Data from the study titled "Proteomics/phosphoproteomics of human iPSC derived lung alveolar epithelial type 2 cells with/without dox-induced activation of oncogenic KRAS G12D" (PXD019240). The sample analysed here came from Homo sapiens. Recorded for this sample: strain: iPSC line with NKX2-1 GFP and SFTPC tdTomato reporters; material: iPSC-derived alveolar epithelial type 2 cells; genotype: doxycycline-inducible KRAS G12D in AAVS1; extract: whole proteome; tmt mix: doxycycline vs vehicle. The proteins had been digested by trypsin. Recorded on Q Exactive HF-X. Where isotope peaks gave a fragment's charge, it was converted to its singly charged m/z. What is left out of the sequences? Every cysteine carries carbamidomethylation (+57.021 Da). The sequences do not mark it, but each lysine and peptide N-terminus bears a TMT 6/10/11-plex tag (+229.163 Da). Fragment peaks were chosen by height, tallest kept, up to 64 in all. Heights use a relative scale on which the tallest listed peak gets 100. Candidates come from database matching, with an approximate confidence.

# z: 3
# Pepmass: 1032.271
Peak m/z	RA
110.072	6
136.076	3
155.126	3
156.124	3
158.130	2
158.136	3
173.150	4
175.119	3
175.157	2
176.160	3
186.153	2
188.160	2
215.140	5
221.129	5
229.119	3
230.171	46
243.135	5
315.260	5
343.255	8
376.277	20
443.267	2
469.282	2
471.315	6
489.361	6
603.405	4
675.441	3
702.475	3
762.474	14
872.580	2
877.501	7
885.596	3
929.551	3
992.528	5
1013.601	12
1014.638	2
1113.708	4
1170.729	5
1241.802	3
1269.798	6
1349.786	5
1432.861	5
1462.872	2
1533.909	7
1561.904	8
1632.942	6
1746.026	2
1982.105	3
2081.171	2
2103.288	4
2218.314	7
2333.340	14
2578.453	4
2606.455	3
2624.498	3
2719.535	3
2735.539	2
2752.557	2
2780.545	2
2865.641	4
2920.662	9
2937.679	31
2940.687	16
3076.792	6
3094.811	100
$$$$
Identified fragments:
y1 376.277
y2 489.361
y3 675.441
y4 762.474
y5 877.501
y6 992.528
y7 1349.786
y8 1462.872
y9 1533.909
y13 1982.105
y14 2081.171
y17 2624.498
y18 2752.557
b1 343.255
b2 471.315
b4 885.596
b5 1014.638
b6 1113.708
b7 1170.729
b8 1269.798
b9 1432.861
b10 1561.904
b11 1632.942
b12 1746.026
b13 2103.288
b14 2218.314
b15 2333.340
b17 2606.455
b18 2719.535
y18-17 2735.539
a1 315.260
a8 1241.802
a17 2578.453
precursor 3094.811
imm. Y 136.076
intact tag 230.171
Candidate sequences:
1. LQGKEVGVYEALKDDSWLK: 99%
Mods: only the fixed ones; Formula: C131[13C]16H236N28[15N]4O39; Monoisotopic mass: 3093.7886 Da; Bonds covered: 17 of 18; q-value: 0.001; Organism: Homo sapiens; Precursor neutral mass: 3093.791 Da; Order taken from the database: G3-K4